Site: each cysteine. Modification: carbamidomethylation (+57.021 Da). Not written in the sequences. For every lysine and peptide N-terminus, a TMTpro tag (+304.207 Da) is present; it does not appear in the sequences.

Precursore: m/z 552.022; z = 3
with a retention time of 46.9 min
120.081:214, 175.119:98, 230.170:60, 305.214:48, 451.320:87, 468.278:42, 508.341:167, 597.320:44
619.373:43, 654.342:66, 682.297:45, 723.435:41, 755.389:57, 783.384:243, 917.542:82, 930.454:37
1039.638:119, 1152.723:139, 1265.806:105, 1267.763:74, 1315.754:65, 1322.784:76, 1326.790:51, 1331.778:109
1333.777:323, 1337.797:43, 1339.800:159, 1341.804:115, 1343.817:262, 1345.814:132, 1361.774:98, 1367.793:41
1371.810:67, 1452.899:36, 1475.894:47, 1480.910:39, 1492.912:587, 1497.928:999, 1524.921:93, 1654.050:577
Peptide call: KSTNLLLTR (0.90)
Matched intensity: 20%; Order not fixed by the main ion series: S2-N4, L7-T8
Peaks accounted for:
120.081:214 = unassigned, 175.119:98 = y1, 230.170:60 = unassigned, 305.214:48 = intact tag, 451.320:87 = unassigned, 468.278:42 = unassigned, 508.341:167 = unassigned, 597.320:44 = unassigned
619.373:43 = unassigned, 654.342:66 = unassigned, 682.297:45 = unassigned, 723.435:41 = unassigned, 755.389:57 = unassigned, 783.384:243 = unassigned, 917.542:82 = y8, 930.454:37 = unassigned
1039.638:119 = b4, 1152.723:139 = b5, 1265.806:105 = b6, 1267.763:74 = unassigned, 1315.754:65 = unassigned, 1322.784:76 = unassigned, 1326.790:51 = unassigned, 1331.778:109 = unassigned
1333.777:323 = unassigned, 1337.797:43 = unassigned, 1339.800:159 = unassigned, 1341.804:115 = unassigned, 1343.817:262 = unassigned, 1345.814:132 = unassigned, 1361.774:98 = unassigned, 1367.793:41 = unassigned
1371.810:67 = unassigned, 1452.899:36 = unassigned, 1475.894:47 = unassigned, 1480.910:39 = unassigned, 1492.912:587 = unassigned, 1497.928:999 = unassigned, 1524.921:93 = unassigned, 1654.050:577 = precursor
Likely also present: YEGEFSQGK, 3+, precursor 551.63. Ions: y1 = 451.320 | y2 = 508.341 | b2 = 597.320 | b3 = 654.342 | y4 = 723.435 | b4 = 783.384 | b5 = 930.454

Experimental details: Species of origin: Rattus norvegicus. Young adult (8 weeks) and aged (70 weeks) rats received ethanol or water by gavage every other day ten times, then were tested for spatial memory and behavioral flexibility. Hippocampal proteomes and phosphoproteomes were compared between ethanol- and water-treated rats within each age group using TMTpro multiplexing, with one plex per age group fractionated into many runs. Sample conditions: material: hippocampus; time: young adult (8 weeks old at start); tmt mix: ethanol gavage and water gavage rats; fraction: 21. Digestion enzyme: trypsin. Acquisition instrument: Q Exactive HF.